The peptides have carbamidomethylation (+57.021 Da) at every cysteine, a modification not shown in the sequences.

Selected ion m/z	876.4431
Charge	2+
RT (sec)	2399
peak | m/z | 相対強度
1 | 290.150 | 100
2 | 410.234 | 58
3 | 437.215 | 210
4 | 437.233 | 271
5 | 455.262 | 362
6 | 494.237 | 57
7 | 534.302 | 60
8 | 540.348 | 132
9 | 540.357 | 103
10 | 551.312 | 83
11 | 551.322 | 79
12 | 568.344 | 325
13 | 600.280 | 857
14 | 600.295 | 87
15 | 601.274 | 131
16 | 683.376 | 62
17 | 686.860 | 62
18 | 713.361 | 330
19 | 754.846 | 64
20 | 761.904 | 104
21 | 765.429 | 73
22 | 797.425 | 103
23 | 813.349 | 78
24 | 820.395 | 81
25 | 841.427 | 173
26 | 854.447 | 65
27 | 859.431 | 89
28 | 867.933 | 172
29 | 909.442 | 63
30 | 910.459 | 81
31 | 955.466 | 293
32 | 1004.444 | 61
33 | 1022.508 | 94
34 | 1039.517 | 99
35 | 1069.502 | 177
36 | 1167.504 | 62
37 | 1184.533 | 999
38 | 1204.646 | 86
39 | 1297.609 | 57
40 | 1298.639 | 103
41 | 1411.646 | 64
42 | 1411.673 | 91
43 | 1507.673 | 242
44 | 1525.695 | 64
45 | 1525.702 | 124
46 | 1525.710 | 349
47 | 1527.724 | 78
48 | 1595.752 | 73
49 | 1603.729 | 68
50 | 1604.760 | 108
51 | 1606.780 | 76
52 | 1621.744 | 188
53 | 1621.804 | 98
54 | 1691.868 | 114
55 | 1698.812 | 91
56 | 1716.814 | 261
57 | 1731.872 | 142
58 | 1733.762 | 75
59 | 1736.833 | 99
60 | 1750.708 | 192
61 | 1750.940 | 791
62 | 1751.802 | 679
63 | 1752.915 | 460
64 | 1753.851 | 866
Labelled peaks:
y2 +DR 290.150
y3 +F 437.215
y4 +Y 600.280
y5 +I 713.361
y6 +Q 841.427
y7 +N 955.466
y8 +N 1069.502
y9 +D 1184.533
y10 +I 1297.609
y11 +N 1411.673
y12 +N 1525.702
b4 455.262
b5 +I 568.344
b6 +D 683.376
b7 +N 797.425
b9 +NQ 1039.517
y9-NH3 1167.504
y12-H2O 1507.673
y12-NH3++ 754.846
y13-NH3 1621.744
b5-NH3 551.322
b9-NH3 1022.508
b11-NH3 1298.639
a5 540.348
precursor-NH3++ 867.933
Peptide: LINNIDNNQIYFDR (confident)
Molecular formula: C77H118N22O25
Mass error: +4.4 ppm
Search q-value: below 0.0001
Observed mass: 1750.872 Da
Residues whose order the peaks leave open: D13-R14

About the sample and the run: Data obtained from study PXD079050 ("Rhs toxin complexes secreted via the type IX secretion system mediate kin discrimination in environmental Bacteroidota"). The biological source of the sample is Chryseobacterium nematophagum. Digestion: trypsin. These spectra were measured on timsTOF HT.